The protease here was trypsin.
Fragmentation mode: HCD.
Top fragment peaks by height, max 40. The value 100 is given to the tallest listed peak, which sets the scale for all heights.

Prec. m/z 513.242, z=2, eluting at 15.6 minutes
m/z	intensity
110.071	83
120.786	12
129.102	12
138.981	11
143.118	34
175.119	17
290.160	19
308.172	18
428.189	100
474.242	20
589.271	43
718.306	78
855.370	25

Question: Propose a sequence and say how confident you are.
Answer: GIHEDNANR - confident, 99%

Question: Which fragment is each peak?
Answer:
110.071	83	imm H
120.786	12	unknown
129.102	12	unknown
138.981	11	unknown
143.118	34	a2
175.119	17	y1
290.160	19	b3-H2O
308.172	18	b3
428.189	100	y7(2+)
474.242	20	y4
589.271	43	y5
718.306	78	y6
855.370	25	y7

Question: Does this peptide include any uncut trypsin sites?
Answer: No.

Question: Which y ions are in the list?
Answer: y1, y4, y5, y6 and y7.